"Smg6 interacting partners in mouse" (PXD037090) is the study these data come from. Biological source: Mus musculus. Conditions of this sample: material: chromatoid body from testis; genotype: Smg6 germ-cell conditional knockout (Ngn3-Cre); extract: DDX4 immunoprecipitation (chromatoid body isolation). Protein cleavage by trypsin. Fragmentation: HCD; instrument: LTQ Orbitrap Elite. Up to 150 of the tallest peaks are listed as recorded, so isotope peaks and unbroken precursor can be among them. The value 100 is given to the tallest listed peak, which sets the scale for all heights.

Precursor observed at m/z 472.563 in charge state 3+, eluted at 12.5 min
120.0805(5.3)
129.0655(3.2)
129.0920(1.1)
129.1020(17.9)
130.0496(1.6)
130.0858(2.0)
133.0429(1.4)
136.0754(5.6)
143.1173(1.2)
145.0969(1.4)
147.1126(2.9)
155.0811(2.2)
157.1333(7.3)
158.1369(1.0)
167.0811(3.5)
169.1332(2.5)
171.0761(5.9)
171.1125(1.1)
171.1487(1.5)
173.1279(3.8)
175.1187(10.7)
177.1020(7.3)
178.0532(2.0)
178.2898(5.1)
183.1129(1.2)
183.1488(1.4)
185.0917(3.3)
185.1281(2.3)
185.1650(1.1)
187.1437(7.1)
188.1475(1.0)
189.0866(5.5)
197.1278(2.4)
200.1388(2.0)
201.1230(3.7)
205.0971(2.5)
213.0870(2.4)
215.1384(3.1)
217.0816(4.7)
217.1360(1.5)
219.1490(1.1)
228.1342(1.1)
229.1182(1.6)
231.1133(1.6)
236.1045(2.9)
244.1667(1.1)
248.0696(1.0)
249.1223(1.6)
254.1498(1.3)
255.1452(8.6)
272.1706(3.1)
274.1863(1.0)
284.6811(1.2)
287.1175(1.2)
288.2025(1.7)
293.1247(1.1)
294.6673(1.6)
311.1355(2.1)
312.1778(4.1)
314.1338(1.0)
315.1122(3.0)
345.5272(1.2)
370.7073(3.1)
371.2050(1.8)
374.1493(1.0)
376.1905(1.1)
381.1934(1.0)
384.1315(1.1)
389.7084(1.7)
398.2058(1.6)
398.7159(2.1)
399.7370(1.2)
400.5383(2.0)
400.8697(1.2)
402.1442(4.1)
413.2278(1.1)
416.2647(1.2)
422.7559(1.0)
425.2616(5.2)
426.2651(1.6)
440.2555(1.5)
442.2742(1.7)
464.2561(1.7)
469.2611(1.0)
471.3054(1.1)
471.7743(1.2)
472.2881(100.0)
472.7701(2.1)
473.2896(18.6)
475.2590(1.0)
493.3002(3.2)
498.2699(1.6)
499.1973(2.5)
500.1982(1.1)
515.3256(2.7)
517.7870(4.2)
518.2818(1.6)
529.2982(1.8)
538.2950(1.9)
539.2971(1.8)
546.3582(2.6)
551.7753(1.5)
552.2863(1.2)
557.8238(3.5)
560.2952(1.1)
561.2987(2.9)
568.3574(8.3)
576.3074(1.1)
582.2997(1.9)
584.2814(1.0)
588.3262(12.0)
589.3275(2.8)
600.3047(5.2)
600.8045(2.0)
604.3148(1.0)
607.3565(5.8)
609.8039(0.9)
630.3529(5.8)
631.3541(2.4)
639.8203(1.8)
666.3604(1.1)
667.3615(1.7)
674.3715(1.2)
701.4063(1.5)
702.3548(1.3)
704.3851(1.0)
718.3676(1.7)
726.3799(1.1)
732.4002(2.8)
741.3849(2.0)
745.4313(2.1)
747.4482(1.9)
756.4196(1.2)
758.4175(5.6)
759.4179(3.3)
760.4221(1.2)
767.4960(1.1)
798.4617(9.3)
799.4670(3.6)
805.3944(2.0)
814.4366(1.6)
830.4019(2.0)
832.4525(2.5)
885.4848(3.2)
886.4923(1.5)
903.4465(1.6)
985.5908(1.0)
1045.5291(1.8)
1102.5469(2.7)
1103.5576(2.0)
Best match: TDPGC[Carbamidomethyl]SPIYIHR
Match probability: 99%
Monoisotopic mass: 1414.6663 Da; Share of listed intensity explained: 21%; Bonds covered: 10 of 11; Protein's organism: Mus musculus; Measured neutral mass: 1414.667 Da
Annotated peaks:
mz,ion
133.0429,immonium C(cam)
136.0754,immonium Y
175.1187,y1
189.0866,a2
217.0816,b2
294.6673,y4++
312.1778,y2
314.1338,b3
315.1122,internal PGC[Carbamidomethyl]
399.7370,y6++
400.5383,y10+++
400.8697,y10+++ isotope
402.1442,internal PGC[Carbamidomethyl]S
425.2616,y3
426.2651,y3 isotope
499.1973,internal PGC[Carbamidomethyl]SP
500.1982,internal PGC[Carbamidomethyl]SP isotope
551.7753,y9++
588.3262,y4
589.3275,y4 isotope
600.3047,y10++
600.8045,y10++ isotope
701.4063,y5
798.4617,y6
799.4670,y6 isotope
885.4848,y7
886.4923,y7 isotope
1045.5291,y8
1102.5469,y9
1103.5576,y9 isotope